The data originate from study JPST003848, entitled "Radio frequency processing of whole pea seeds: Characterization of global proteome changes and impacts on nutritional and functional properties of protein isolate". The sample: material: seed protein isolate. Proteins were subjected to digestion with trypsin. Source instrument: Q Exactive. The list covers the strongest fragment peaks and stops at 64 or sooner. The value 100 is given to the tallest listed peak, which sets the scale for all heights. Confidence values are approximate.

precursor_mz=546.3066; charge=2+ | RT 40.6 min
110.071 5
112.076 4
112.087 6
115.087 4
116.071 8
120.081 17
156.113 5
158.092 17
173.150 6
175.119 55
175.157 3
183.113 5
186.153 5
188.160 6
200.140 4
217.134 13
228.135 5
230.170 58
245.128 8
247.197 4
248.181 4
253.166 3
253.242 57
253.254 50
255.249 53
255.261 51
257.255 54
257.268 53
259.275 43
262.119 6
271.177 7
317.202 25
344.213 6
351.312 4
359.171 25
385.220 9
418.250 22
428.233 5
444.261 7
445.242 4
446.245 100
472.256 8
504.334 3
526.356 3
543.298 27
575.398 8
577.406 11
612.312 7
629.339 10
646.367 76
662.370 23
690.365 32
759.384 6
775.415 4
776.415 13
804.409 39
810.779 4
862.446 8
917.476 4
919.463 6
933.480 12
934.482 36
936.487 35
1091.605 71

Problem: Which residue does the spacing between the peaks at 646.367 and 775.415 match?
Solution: Peak-to-peak difference 129.048; matches glutamate (E), residue mass 129.043.

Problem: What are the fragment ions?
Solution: 112.087 = immonium R-NH3; 120.081 = immonium F; 158.092 = y1-NH3; 175.119 = y1; 230.170 = tag ion; 271.177 = y2-NH3; 317.202 = b1; 359.171 = internal PFN; 385.220 = y3-NH3; 418.250 = a2; 428.233 = b2-H2O; 446.245 = b2; 472.256 = internal PFNL; 543.298 = b3; 629.339 = y5-NH3; 646.367 = y5; 662.370 = a4; 690.365 = b4; 775.415 = y6; 776.415 = a5; 804.409 = b5; 1091.605 = precursor

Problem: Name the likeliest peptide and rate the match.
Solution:
  (tmt)-SEPFNLR 0.99

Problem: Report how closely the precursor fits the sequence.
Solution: With a calculated m/z of 546.3060, the error comes to +1.1 ppm.

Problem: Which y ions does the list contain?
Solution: y1, y5 and y6.

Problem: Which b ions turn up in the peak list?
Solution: b1, b2, b3, b4 and b5.